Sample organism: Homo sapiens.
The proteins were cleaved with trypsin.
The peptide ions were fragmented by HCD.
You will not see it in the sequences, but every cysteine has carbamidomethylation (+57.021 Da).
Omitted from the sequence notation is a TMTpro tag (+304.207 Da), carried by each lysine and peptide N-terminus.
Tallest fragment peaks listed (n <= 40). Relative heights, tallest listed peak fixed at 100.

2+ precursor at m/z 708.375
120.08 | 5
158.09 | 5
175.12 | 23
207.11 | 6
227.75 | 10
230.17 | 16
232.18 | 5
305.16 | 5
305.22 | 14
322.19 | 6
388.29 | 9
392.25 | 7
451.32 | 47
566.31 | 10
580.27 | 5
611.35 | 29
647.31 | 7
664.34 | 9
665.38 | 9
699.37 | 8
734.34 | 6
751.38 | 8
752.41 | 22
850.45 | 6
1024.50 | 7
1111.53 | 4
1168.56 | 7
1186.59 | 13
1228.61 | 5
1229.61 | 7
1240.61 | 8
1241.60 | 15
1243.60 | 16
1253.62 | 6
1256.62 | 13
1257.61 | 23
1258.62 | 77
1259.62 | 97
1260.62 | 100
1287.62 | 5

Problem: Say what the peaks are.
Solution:
175.12,y1
752.41,b5
305.22,whole tag
566.31,b3
664.34,y6
665.38,b4
751.38,y7
699.37,precursor-H2O++
1024.50,y10
392.25,b1
647.31,y6-NH3
322.19,y2
850.45,y8
734.34,y7-NH3
305.16,y2-NH3
158.09,y1-NH3
120.08,F immonium

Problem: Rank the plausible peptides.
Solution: SSSVSPSASFR
How sure: 0.99
Competing matches: none